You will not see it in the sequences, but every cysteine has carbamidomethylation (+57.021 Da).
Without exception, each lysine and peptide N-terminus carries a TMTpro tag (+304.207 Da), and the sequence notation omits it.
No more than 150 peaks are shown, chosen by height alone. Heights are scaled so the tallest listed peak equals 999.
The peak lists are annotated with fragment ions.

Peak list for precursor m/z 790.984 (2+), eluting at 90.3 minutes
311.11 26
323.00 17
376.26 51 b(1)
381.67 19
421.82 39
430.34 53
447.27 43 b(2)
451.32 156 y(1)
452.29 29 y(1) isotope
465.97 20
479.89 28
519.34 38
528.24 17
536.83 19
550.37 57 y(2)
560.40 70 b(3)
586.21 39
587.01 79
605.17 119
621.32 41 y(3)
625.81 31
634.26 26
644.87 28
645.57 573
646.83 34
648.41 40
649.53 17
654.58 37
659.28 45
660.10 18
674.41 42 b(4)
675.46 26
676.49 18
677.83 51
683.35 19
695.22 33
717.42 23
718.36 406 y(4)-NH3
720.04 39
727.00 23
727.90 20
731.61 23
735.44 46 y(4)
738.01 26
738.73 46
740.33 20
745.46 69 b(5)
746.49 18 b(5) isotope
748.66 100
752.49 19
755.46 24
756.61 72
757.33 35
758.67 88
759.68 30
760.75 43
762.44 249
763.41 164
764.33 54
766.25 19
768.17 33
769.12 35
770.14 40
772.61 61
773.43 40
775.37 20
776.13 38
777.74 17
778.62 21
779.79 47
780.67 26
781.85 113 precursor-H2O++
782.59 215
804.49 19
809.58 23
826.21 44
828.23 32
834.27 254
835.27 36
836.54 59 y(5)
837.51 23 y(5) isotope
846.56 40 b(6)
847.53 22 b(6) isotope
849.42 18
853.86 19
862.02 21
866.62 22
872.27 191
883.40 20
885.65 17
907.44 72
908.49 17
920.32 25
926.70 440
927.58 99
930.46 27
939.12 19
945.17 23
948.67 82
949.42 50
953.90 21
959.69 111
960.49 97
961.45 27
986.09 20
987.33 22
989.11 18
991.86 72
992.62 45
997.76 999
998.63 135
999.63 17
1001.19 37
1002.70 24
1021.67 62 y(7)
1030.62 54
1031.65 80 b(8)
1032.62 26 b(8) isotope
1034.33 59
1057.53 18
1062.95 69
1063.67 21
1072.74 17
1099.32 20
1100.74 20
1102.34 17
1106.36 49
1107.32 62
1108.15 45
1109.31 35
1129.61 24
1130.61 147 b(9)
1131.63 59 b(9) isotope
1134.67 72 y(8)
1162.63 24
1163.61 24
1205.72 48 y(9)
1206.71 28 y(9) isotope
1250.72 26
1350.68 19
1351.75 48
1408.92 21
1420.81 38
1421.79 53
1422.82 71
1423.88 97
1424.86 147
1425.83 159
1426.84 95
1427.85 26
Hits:
* AALNATNAVK	very high, 99%
Calculated mass: 1579.9543 Da
Intensity explained: 19%
Bond coverage: 9 of 9
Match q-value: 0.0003
Organism: Homo sapiens

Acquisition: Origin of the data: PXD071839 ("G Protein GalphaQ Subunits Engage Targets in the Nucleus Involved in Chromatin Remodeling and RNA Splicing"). The sample was sourced from Homo sapiens. Biotin labeling (500 µM, 1 h), streptavidin pulldown, on-bead trypsin digestion, TMT10plex labeling, high-pH reversed-phase fractionation into 8 fractions; nano-LC C18 on Orbitrap Fusion with multinotch SPS-MS3; Proteome Discoverer 2.4. Conditions of this sample: strain: HEK293A; material: cells; extract: streptavidin pulldown of biotinylated proteins; multiplexed conditions: Galphaq(Q209L)-TurboID, Galphaq(wild type)-TurboID, TurboID-CaaX control. Protease used: trypsin. Instrument = Orbitrap Fusion; fragmentation = CID. Fragment masses are of low resolution, good to about 0.5 m/z.